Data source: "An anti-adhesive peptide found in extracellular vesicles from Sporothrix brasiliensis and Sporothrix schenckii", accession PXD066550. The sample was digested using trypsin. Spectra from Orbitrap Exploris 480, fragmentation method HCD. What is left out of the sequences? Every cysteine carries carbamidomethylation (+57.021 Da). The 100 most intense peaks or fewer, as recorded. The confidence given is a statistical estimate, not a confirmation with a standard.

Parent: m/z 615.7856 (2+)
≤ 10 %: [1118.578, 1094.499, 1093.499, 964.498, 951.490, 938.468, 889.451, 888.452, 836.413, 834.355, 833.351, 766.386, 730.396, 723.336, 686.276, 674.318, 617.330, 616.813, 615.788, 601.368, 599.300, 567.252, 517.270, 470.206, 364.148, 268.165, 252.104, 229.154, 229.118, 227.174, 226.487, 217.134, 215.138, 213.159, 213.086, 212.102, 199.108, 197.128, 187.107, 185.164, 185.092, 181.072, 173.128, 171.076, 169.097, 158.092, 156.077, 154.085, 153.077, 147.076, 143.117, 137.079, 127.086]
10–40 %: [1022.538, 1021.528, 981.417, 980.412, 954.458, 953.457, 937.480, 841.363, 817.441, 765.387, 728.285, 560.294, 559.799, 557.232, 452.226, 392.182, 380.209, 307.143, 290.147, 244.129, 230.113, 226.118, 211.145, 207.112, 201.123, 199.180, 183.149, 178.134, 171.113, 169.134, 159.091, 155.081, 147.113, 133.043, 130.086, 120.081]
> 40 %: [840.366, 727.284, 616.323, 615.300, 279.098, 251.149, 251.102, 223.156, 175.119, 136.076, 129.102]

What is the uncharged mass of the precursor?
M = (m/z − 1.00728) × 2 = 1229.557 Da.

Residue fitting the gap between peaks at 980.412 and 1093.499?
Taking the difference yields 113.087, in agreement with leucine or isoleucine (L/I), residue mass 113.084.

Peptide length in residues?
The peptide is 9 residues long.

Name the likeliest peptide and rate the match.
HLFFESYCK
Match confidence: 0.99

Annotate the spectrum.
- y1, 147.113
- y2, 307.143
- y3, 470.206
- y4, 557.232
- y5, 686.276
- y6, 833.351
- y7, 980.412
- y8, 1093.499
- b2, 251.149
- b5, 674.318
- y1-H2O, 129.102
- y1-NH3, 130.086
- b3-H2O, 380.209
- a2, 223.156
- int(FES), 364.148
- immonium F, 120.081
- immonium C(cam), 133.043
- immonium Y, 136.076
- immonium Y 13C, 137.079
- y6 13C, 834.355
- y7 13C, 981.417
- y8 13C, 1094.499
Likely co-fragmented peptide: LPGFSEGVQAVK, 2+, precursor 616.34. Ions: b2 211.145, b3 268.165, y6 601.368, y8 817.441, y10 1021.528, y11 1118.578